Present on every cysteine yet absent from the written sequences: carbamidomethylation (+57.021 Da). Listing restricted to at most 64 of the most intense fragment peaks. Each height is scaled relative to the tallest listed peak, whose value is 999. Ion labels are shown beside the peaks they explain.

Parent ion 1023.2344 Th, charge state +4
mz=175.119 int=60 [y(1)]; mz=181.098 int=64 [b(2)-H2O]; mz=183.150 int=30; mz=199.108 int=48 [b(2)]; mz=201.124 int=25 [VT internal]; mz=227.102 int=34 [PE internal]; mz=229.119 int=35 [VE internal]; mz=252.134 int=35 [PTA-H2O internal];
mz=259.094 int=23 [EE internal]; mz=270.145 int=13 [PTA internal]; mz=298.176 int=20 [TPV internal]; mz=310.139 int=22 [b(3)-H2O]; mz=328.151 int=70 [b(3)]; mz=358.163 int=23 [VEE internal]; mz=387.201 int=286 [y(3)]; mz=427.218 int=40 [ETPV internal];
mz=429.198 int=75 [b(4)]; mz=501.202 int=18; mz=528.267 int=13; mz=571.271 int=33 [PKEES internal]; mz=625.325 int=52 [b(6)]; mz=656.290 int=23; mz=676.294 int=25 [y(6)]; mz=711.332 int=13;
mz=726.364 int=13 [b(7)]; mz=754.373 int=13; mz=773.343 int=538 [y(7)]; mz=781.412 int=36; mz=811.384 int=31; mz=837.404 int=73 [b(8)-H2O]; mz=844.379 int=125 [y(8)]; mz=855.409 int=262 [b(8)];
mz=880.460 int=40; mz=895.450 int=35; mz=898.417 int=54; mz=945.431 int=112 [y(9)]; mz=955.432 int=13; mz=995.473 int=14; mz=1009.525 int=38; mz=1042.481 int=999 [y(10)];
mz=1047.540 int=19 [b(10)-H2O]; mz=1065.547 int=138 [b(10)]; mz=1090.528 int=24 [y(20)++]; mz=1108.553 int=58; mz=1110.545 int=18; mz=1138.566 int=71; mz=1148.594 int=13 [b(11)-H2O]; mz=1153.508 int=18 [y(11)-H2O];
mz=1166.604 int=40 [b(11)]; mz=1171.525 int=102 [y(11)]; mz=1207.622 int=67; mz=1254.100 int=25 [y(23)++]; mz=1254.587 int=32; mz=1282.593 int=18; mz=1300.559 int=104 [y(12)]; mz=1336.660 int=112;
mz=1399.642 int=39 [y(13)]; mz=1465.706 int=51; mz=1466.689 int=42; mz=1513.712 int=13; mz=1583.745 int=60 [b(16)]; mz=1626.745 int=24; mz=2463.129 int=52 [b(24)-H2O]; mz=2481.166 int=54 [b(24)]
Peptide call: TPETPVTEPITN(+0.98)GSSAPETPKEESPIVEEPTAPSSDPDR (prob. 0.75) / TPETPVTEPITNGSSAPETPKEESPIVEEPTAPSSDPDR with an M+1 precursor (prob. 0.15)
Either deamidation, or the instrument picked a heavier isotope.
Protein match: Uncharacterized protein LOC113497167 isoform X2 (LOC113497167, A0A7E5VVM4) | Organism: Trichoplusia ni

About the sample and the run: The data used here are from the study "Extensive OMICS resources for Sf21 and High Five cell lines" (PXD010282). Species in the dataset: Spodoptera frugiperda and Trichoplusia ni. The sample: strain: High Five; material: cells; extract: tryptic peptides, high pH reversed-phase prefractionated; method: MaxQuant Andromeda peak list, HCD FTMS. Enzyme used for proteolysis: trypsin. Fragment peaks have been charge-reduced to 1+ wherever their charge could be determined.